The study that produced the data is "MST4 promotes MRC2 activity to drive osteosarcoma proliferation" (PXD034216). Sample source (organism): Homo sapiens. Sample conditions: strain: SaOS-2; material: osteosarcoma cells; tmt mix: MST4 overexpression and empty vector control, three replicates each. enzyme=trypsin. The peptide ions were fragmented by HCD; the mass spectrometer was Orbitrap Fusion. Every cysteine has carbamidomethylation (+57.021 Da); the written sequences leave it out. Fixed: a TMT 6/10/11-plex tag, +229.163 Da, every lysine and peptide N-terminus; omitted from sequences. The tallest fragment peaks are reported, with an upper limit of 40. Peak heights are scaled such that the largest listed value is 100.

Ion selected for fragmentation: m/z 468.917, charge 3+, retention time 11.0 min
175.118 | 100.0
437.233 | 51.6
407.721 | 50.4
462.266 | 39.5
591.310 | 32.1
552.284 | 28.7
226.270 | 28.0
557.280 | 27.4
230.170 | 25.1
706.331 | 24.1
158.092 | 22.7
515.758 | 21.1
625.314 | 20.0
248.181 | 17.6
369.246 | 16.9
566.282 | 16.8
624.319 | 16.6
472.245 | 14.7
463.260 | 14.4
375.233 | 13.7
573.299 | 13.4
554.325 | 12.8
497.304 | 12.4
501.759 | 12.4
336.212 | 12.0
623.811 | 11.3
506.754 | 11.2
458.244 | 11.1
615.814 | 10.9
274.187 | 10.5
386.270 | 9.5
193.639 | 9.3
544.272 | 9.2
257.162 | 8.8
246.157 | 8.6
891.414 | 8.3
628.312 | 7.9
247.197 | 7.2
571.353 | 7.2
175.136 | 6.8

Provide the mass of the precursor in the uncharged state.
Result 1403.729 Da; calc: (m/z − 1.00728) × 3.

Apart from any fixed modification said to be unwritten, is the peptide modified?
No, none.

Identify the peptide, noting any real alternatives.
RQGQDESTVR, probability 99%

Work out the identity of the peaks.
- y1, 175.118
- y2, 274.187
- y3, 375.233
- y4, 462.266
- y5, 591.310
- y6, 706.331
- y8, 891.414
- b1, 386.270
- b1++, 193.639
- b3, 571.353
- b5++, 407.721
- b6++, 472.245
- b7++, 515.758
- b8++, 566.282
- b9++, 615.814
- y1-NH3, 158.092
- y2-NH3, 257.162
- y5-H2O, 573.299
- b2-NH3, 497.304
- b3-NH3, 554.325
- b7-H2O++, 506.754
- b8-H2O++, 557.280
- whole tag, 230.170

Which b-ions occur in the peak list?
b1, b3, b5, b6, b7, b8 and b9.

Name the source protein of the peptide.
tRNA-splicing endonuclease subunit Sen2 (TSEN2, Q8NCE0), residues 117 to 126.

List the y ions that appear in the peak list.
y1, y2, y3, y4, y5, y6 and y8.